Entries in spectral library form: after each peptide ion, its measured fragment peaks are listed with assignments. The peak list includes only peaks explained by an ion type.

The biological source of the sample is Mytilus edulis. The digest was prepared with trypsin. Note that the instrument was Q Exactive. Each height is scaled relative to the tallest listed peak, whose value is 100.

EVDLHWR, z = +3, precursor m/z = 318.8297
72.081 80 immonium V
84.044 56 immonium E-H2O
86.096 29 immonium L/I
88.039 9 immonium D
102.054 6 a1
110.071 57 immonium H
159.090 4 immonium W
175.118 30 y1
187.107 2 VD-CO internal
201.122 54 a2
211.107 3 b2-H2O
215.102 2 VD internal
223.153 4 LH-CO internal
249.631 100 y3²⁺
251.148 6 LH internal
296.148 2 HW-CO internal
306.172 26 y4²⁺
324.143 3 HW internal
344.170 7 y2-NH3
354.680 6 y5-H2O²⁺
361.196 61 y2
363.685 26 y5²⁺
366.175 9 DLH internal
481.224 6 y3-NH3
498.254 60 y3
611.333 6 y4
726.362 9 y5
Estimated confidence: very high, 99%